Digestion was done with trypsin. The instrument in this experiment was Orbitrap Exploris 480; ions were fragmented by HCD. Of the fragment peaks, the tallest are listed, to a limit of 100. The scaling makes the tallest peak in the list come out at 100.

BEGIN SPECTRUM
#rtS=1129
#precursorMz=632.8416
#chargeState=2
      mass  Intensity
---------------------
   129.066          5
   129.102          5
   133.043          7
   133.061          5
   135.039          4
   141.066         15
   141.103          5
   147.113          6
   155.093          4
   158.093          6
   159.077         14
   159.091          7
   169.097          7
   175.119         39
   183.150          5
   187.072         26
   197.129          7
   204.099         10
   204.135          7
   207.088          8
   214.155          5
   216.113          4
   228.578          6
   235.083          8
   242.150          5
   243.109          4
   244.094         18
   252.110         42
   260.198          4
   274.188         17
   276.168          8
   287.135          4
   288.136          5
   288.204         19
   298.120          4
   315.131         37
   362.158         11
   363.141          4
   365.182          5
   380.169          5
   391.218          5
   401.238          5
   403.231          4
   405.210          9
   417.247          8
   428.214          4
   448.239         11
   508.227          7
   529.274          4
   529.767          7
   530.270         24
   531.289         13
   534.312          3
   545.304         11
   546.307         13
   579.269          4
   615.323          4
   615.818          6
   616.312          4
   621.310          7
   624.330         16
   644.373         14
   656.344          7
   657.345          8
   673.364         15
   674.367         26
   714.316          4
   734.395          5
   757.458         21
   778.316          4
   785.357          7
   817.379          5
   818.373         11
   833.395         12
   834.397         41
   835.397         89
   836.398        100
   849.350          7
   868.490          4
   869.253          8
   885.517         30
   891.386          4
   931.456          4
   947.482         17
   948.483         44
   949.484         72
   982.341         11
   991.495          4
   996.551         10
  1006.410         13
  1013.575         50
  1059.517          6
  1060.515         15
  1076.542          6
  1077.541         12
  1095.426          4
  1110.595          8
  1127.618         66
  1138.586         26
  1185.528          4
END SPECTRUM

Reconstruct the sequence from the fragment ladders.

Neutral precursor mass: 1263.669 Da, from m/z 632.8416 at charge 2+.

Start at 19.018 (water plus a proton) and follow the y series from the C-terminus:
y1 175.119: +156.101 = R
y2 274.188: +99.069 = V
y3 403.231: +129.043 = E
y4 531.289: +128.058 = Q
y5 644.373: +113.084 = L/I
y6 757.458: +113.085 = L/I
y7 885.517: +128.059 = Q
y8 1013.575: +128.058 = Q
y9 1127.618: +114.043 = N
Step from the last y ion to MH+: 137.06 = H

The b series goes from the N-terminus, and its starting value is a proton (1.007):
b2 252.110: +251.103 = maybe H + N; order not shown
b3 380.169: +128.059 = Q
b4 508.227: +128.058 = Q
b5 621.310: +113.083 = L/I
b6 734.395: +113.085 = L/I
b8 991.495: +257.100 = maybe A + W, or C(+57.02) + P, or E + Q; order not shown
Last b ion to MH+ minus water: 255.17 = maybe R + V; order not shown

The spectrum matches HNQQLIQEVR, whose calculated mass is 1263.668 Da. Note that the steps do not separate L from I.

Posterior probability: 0.99
Fragment assignments:
| m/z | ion |
|---|---|
| 158.093 | y1-NH3 |
| 175.119 | y1 |
| 235.083 | b2-NH3 |
| 252.110 | b2 |
| 274.188 | y2 |
| 362.158 | b3-H2O |
| 363.141 | b3-NH3 |
| 380.169 | b3 |
| 403.231 | y3 |
| 508.227 | b4 |
| 531.289 | y4 |
| 621.310 | b5 |
| 624.330 | parent-NH3++ |
| 644.373 | y5 |
| 734.395 | b6 |
| 757.458 | y6 |
| 868.490 | y7-NH3 |
| 885.517 | y7 |
| 991.495 | b8 |
| 996.551 | y8-NH3 |
| 1013.575 | y8 |
| 1110.595 | y9-NH3 |
| 1127.618 | y9 |